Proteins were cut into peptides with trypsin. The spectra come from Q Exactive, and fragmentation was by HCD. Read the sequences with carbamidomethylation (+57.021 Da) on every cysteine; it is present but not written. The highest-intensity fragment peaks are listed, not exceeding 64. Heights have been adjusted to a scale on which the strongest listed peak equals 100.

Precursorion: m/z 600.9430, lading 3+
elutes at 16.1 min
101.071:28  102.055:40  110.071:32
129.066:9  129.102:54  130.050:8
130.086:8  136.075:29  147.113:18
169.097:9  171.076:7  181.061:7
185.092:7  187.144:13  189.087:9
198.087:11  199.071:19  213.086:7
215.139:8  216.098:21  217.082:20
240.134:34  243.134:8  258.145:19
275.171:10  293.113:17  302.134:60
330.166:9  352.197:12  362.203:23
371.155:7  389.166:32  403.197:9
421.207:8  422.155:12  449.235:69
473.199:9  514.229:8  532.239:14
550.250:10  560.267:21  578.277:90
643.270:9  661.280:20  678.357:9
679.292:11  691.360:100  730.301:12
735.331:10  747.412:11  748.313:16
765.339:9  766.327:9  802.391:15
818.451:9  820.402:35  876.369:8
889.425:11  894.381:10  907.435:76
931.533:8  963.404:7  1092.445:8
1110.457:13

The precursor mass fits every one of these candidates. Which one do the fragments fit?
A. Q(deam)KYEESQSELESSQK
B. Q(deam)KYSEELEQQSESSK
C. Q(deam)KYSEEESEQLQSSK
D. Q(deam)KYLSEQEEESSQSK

A, Q(deam)KYEESQSELESSQK. Looking at matched b and y ions, we get 15 for A, 4 for B, 5 for C and 5 for D.

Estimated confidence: 99%
Ions assigned: 101.07 (Q immonium); 102.06 (a1); 129.10 (y1-H2O); 130.09 (y1-NH3); 136.08 (Y immonium); 147.11 (y1); 189.09 (ES-CO internal); 198.09 (SQ-H2O internal); 199.07 (ES-H2O internal); 215.14 (EL-CO internal); 216.10 (SQ internal); 217.08 (ES internal); 240.13 (b2-H2O); 243.13 (EL internal); 258.15 (b2); 275.17 (y2); 293.11 (YE internal); 330.17 (SEL internal); 362.20 (y3); 403.20 (b3-H2O); 421.21 (b3); 422.16 (YEE internal); 449.24 (y4); 532.24 (b4-H2O); 550.25 (b4); 560.27 (y5-H2O); 578.28 (y5); 661.28 (b5-H2O); 679.29 (b5); 691.36 (y6); 748.31 (b6-H2O); 766.33 (b6); 802.39 (y7-H2O); 820.40 (y7); 876.37 (b7-H2O); 889.43 (y8-H2O); 894.38 (b7); 907.44 (y8); 963.40 (b8-H2O); 1092.45 (b9-H2O); 1110.46 (b9)